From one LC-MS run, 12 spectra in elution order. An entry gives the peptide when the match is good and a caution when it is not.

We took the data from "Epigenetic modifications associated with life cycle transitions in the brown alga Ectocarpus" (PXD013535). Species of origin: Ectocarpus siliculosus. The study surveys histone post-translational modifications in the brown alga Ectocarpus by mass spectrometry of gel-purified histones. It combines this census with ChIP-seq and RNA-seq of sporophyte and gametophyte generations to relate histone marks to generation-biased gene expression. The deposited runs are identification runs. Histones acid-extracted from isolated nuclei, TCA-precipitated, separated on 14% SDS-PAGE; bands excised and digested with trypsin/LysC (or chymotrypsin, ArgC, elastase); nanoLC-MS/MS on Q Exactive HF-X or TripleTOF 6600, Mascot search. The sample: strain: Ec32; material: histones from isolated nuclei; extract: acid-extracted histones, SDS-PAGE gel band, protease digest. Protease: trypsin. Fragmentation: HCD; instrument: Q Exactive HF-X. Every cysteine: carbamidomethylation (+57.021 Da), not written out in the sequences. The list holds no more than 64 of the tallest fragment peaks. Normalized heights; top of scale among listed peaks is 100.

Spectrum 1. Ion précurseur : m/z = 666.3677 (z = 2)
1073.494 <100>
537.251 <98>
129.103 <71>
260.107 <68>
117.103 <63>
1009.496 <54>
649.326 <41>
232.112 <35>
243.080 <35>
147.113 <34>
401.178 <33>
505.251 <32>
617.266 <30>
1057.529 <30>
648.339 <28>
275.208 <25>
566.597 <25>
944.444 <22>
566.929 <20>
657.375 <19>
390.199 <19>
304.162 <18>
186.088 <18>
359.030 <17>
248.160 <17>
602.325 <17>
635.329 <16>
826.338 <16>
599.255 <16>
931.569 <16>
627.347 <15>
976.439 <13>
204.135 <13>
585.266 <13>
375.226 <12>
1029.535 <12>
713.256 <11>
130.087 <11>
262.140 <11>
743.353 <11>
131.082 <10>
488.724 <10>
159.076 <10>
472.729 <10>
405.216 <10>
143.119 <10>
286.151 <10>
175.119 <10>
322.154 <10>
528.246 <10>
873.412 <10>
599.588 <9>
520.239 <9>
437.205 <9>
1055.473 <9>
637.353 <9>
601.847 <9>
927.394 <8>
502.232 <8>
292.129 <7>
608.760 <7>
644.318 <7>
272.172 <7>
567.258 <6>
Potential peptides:
  ERN[Deamidated]GSSIQAIKK [0.99]
Modified residues: deamidation on N3
Mass error: +0.3 ppm
Bonds covered: 7 of 11
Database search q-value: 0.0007
Ion assignments:
- y1-H2O, 129.103
- y1, 147.113
- b3, 401.178
- b10, 1057.529
- y2, 275.208
- b9, 944.444
- a10, 1029.535
- y1-NH3, 130.087
- b9++, 472.729
- b2, 286.151
- b8, 873.412
- b8++, 437.205
- y11++, 601.847

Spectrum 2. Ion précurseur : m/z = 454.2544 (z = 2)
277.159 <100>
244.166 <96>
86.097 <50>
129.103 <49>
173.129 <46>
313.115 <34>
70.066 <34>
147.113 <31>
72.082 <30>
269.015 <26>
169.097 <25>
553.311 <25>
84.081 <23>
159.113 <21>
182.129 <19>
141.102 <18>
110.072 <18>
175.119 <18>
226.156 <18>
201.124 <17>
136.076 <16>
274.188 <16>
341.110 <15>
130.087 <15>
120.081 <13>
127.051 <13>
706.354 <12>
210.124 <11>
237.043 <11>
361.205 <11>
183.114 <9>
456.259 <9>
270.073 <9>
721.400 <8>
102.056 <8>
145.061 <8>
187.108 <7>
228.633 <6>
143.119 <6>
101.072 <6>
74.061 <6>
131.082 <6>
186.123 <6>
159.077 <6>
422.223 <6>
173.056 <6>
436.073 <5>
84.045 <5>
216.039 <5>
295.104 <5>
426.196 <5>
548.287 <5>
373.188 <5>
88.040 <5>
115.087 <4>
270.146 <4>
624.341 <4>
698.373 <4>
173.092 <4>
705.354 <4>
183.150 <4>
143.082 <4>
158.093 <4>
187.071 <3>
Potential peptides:
  SVPAPPPSR [0.98]
Modified residues: none
Mass error: +2.1 ppm
Bonds covered: 5 of 8
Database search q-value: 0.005
Ion assignments:
- y5++, 277.159
- immonium P, 70.066
- immonium V, 72.082
- b2-H2O, 169.097
- y5, 553.311
- a2, 159.113
- y1, 175.119
- y7++, 361.205
- y4, 456.259
- y7, 721.400
- b2, 187.108
- y4++, 228.633
- y6, 624.341
- y1-NH3, 158.093

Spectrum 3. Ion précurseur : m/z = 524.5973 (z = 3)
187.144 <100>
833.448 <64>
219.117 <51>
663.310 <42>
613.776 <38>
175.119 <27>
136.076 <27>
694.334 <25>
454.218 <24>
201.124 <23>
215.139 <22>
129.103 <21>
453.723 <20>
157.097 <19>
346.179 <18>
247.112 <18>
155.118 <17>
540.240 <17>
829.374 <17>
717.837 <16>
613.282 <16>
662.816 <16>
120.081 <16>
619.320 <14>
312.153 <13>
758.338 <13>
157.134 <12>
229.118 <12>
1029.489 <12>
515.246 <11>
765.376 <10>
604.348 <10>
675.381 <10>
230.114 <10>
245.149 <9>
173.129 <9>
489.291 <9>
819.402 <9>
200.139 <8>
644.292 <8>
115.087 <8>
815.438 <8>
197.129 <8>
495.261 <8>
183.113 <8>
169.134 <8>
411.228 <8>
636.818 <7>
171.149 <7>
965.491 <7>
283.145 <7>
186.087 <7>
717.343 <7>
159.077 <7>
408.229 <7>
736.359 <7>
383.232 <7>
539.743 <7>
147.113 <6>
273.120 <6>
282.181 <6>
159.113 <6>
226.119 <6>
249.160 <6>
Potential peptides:
  VGSANLSLANGM[Oxidation]QHR with an M+1 precursor [0.85]
Modified residues: oxidation on M12
Bonds covered: 7 of 14
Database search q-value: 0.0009
Ion assignments:
- y1, 175.119
- y6-CH4SO, 694.334
- a2, 129.103
- b2, 157.097
- y7, 829.374
- y6, 758.338
- y9, 1029.489
- y9++, 515.246
- y7-CH4SO, 765.376
- y5, 644.292
- y9-CH4SO, 965.491
- y14++, 736.359
- b3-H2O, 226.119

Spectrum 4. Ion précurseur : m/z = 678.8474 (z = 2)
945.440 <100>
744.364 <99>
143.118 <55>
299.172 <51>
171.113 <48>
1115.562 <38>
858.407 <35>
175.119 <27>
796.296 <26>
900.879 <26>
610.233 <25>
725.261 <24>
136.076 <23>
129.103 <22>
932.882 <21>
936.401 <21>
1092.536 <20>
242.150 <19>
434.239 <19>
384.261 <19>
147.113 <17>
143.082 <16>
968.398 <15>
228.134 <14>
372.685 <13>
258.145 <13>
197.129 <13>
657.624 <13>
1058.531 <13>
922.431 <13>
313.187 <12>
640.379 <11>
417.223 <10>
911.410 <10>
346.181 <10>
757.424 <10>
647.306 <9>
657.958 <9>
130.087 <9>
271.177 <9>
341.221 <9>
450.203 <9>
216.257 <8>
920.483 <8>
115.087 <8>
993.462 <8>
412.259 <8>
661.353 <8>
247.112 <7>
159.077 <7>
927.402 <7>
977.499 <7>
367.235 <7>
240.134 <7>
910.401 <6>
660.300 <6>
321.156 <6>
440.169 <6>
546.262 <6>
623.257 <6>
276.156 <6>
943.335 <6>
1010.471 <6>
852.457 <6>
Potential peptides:
  AAVGISNPTENQR [0.99]
Modified residues: none
Mass error: +0.7 ppm
Bonds covered: 10 of 12
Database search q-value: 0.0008
Ion assignments:
- y8, 945.440
- y6, 744.364
- AV-CO internal, 143.118
- b4, 299.172
- AV internal, 171.113
- y10, 1115.562
- y7, 858.407
- y1, 175.119
- b3, 242.150
- a5, 384.261
- b2, 143.082
- AVG internal, 228.134
- y6++, 372.685
- GIS internal, 258.145
- y9, 1058.531
- y3, 417.223
- y5, 647.306
- a4, 271.177
- AVGI internal, 341.221
- a2, 115.087
- b5, 412.259
- GIS-H2O internal, 240.134
- y4, 546.262

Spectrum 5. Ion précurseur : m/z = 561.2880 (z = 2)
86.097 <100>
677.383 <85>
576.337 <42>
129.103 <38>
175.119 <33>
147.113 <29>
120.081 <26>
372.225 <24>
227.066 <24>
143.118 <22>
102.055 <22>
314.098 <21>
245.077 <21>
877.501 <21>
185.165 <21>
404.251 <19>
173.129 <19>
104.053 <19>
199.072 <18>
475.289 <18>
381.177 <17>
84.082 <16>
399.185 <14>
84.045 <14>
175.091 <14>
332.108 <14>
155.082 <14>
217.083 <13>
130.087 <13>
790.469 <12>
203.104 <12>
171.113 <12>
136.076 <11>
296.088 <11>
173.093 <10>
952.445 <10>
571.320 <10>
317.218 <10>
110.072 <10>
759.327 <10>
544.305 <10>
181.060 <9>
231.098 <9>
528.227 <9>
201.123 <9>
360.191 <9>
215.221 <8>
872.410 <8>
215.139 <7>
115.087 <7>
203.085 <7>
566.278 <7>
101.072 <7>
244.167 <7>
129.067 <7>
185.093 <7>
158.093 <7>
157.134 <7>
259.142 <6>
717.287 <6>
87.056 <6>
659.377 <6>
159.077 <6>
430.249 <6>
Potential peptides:
  EDSLTTASGLK [0.99]
Modified residues: none
Mass error: +0.2 ppm
Bonds covered: 8 of 10
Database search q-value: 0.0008
Ion assignments:
- immonium L/I, 86.097
- y7, 677.383
- y6, 576.337
- y1-H2O, 129.103
- y1, 147.113
- b2-H2O, 227.066
- GL-CO internal, 143.118
- a1, 102.055
- b3-H2O, 314.098
- b2, 245.077
- y9, 877.501
- y4, 404.251
- SL-CO internal, 173.129
- y5, 475.289
- immonium K-NH3, 84.082
- immonium E-H2O, 84.045
- b3, 332.108
- TA-H2O internal, 155.082
- a2, 217.083
- y1-NH3, 130.087
- y8, 790.469
- TT internal, 203.104
- GL internal, 171.113
- TA internal, 173.093
- y3, 317.218
- b5-H2O, 528.227
- SL internal, 201.123
- LT internal, 215.139
- TT-H2O internal, 185.093
- y7-H2O, 659.377
- AS internal, 159.077
- y9-H2O++, 430.249

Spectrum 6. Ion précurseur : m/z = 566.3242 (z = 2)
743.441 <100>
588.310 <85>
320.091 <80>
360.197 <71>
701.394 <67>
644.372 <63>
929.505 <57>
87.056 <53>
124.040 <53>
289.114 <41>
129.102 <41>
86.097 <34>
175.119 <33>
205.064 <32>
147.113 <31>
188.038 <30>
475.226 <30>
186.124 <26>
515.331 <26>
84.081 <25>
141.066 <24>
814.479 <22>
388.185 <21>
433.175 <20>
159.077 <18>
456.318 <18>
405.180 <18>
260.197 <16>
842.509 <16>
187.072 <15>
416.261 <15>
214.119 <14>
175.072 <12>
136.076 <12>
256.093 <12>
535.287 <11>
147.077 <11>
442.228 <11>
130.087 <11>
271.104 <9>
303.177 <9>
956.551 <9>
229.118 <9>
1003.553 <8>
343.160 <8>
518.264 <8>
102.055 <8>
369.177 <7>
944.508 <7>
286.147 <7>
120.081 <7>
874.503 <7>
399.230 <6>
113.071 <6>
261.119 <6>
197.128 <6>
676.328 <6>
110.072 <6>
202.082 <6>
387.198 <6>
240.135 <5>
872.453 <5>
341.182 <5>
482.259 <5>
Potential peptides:
  KEEW[Trp->Kynurenin]VPVLK [0.40]
Ion assignments:
- y1-H2O, 129.102
- immonium L/I, 86.097
- y1, 147.113
- immonium K-NH3, 84.081
- y4, 456.318
- y2, 260.197
- y1-NH3, 130.087
- y8, 1003.553
- immonium E, 102.055
- b3-H2O, 369.177
- y7, 874.503
- b5, 676.328
- b6++, 387.198
- b2-H2O, 240.135
- b7, 872.453

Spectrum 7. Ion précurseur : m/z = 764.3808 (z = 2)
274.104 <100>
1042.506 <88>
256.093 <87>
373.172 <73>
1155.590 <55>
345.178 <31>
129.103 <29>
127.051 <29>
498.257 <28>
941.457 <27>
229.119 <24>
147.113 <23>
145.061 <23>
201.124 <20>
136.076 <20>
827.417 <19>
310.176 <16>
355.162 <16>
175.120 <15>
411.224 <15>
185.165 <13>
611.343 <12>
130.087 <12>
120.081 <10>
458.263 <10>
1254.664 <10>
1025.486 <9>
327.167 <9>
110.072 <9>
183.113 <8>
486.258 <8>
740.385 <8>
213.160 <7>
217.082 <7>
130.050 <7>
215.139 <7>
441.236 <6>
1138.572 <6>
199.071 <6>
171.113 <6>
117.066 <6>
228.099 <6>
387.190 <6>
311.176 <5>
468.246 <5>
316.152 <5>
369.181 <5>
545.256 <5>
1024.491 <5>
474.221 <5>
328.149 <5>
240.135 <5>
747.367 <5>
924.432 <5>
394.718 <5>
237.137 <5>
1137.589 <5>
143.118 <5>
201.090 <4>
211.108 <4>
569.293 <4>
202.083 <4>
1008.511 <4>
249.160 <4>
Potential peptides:
  SADVE[Methyl]TGEPSPVTPK [0.20]
  SADVETGE[Methyl]PSPVTPK [0.15]
Too few site-determining ions to place the modification firmly.
Ion assignments under the best match:
- b3, 274.104
- b3-H2O, 256.093
- b4, 373.172
- y11, 1155.590
- a4, 345.178
- y1-H2O, 129.103
- y10-NH3++, 498.257
- y1, 147.113
- VT internal, 201.124
- b4-H2O, 355.162
- y6-NH3, 611.343
- y1-NH3, 130.087
- y12, 1254.664
- VT-H2O internal, 183.113
- y11-NH3, 1138.572
- y11-H2O, 1137.589
- y11-H2O++, 569.293

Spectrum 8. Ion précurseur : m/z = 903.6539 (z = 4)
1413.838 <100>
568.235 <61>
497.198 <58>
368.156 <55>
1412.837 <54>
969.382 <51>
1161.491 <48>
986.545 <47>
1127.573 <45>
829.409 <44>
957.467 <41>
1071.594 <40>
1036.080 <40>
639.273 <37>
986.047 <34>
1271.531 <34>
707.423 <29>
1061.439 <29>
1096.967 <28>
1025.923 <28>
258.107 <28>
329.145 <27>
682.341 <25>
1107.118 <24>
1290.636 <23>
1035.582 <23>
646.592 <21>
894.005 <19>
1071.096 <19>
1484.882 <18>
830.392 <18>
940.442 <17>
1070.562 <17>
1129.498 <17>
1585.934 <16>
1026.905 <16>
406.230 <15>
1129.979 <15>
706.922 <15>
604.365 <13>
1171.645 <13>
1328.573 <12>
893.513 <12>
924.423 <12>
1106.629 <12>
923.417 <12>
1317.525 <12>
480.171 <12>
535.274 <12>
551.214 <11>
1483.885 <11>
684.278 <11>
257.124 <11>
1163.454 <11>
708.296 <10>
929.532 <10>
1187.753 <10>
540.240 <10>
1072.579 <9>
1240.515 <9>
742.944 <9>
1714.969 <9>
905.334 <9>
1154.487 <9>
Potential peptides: unidentified

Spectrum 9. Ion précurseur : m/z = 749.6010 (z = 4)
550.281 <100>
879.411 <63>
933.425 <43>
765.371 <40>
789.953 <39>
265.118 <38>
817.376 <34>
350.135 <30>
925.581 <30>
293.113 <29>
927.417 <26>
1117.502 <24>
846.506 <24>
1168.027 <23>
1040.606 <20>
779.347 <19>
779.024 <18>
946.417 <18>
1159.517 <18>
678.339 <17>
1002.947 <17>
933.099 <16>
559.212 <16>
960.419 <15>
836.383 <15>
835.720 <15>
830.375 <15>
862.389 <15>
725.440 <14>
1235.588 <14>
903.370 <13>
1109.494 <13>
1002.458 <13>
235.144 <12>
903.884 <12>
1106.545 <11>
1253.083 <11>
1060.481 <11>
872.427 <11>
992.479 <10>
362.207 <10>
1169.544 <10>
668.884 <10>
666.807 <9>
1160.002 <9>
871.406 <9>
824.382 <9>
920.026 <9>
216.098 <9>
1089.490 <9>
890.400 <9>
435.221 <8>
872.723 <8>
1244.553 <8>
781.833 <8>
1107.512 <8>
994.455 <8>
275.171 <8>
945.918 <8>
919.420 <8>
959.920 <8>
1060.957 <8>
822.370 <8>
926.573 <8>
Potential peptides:
  VVYEGLTGGLDFLKDDENINSQPFMR, carrying a calcium ion in place of two protons (+37.947 Da) at an undetermined site [0.90]
Ion assignments:
- y4, 550.281
- y7, 879.411
- y24+++ 13C, 933.425
- y6, 765.371
- YE-CO internal, 265.118
- YEG internal, 350.135
- YE internal, 293.113
- y19++, 1117.502
- y20++, 1168.027
- y20+++, 779.024
- y15++, 946.417
- b21++, 1159.517
- y5, 678.339
- y24+++, 933.099
- y22+++, 835.720
- y7-NH3, 862.389
- y10, 1235.588
- b18++, 1002.458
- y9, 1106.545
- y22++, 1253.083
- y17++, 1060.481
- y8, 992.479
- b3, 362.207
- y11-H2O++, 666.807
- SQ internal, 216.098
- y3-H2O, 435.221
- y22-NH3++, 1244.553
- b20-NH3++, 1107.512

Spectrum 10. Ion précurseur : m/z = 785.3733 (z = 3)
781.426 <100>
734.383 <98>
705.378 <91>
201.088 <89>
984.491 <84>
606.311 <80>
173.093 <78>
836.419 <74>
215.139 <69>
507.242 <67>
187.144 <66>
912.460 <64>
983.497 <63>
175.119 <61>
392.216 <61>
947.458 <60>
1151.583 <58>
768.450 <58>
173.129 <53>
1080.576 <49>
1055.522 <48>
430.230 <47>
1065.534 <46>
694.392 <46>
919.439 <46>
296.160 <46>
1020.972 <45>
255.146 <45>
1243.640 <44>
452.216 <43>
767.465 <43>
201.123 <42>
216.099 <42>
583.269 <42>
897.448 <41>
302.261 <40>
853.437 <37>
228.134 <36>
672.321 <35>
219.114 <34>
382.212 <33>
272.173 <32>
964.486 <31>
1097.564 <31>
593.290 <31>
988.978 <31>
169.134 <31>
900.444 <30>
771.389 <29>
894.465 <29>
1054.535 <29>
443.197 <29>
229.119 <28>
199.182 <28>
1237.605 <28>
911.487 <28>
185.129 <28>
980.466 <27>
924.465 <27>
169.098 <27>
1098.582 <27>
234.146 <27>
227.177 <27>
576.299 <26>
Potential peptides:
  EALM[Oxidation]TTVHAM[Oxidation]TATQMVVDGTSK [0.70]
  EALM[Oxidation]TTVH[Oxidation]AMTATQMVVDGTSK [0.05]
Too few site-determining ions to place the modification firmly.
Ion assignments under the best match:
- y7, 705.378
- b2, 201.088
- y6, 606.311
- a2, 173.093
- y8, 836.419
- y5, 507.242
- y4, 392.216
- y18++, 947.458
- y10, 1065.534
- b3-H2O, 296.160
- y19++, 1020.972
- y9, 964.486
- y19-CH4SO++, 988.978
- b4-H2O, 443.197
- y12, 1237.605
- y2, 234.146

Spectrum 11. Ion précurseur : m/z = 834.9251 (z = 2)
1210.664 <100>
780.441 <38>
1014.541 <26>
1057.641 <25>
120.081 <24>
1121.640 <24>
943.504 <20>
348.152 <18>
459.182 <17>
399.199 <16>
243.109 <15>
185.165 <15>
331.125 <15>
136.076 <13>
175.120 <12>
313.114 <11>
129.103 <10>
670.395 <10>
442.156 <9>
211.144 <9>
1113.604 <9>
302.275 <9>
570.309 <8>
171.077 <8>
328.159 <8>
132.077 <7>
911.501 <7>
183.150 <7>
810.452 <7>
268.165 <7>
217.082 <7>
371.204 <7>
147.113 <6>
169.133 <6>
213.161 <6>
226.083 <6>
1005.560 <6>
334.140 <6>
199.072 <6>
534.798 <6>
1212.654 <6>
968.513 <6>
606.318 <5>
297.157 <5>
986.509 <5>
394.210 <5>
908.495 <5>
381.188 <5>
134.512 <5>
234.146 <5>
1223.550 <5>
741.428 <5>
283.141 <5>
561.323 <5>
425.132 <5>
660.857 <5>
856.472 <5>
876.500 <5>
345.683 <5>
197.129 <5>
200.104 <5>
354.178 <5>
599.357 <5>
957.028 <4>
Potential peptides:
  N[Deamidated]TNQPVAYPIFTFR [0.95]
Modified residues: deamidation on N1
Mass error: +2.9 ppm
Bonds covered: 9 of 13
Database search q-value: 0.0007
Ion assignments:
- y10, 1210.664
- y6, 780.441
- y8, 1014.541
- immonium F, 120.081
- y7, 943.504
- b4, 459.182
- NQ internal, 243.109
- b3, 331.125
- immonium Y, 136.076
- y1, 175.120
- b3-H2O, 313.114
- b4-NH3, 442.156
- PI internal, 211.144
- y9, 1113.604
- y4, 570.309
- PI-CO internal, 183.150
- PVA internal, 268.165
- b2, 217.082
- PV-CO internal, 169.133
- b2-H2O, 199.072
- y11-H2O++, 660.857
- PV internal, 197.129

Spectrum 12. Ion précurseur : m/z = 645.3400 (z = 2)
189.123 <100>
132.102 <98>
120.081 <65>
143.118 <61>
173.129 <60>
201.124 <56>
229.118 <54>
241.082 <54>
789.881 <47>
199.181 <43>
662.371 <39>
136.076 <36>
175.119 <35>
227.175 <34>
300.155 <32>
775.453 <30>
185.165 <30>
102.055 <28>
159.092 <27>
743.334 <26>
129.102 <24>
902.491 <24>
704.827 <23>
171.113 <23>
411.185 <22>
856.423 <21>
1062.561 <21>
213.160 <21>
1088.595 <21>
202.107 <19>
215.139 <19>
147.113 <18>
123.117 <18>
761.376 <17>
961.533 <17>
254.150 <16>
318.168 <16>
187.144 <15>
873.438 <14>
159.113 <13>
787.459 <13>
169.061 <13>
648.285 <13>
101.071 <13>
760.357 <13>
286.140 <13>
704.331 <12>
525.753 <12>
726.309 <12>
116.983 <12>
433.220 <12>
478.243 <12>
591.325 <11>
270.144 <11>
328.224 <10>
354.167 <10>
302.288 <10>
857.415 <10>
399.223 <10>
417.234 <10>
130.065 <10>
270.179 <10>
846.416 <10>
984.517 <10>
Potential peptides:
  VLNDNFGIVEGL [0.99]
Modified residues: none
Mass error: -0.7 ppm
Bonds covered: 6 of 11
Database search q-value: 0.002
Ion assignments:
- y2, 189.123
- y1, 132.102
- immonium F, 120.081
- y3-H2O, 300.155
- a2, 185.165
- immonium E, 102.055
- b7-NH3, 743.334
- y2-H2O, 171.113
- b8-NH3, 856.423
- b2, 213.160
- y3, 318.168
- b8, 873.438
- b7, 760.357
- VEG internal, 286.140
- y4-H2O, 399.223
- y4, 417.234
- GIV internal, 270.179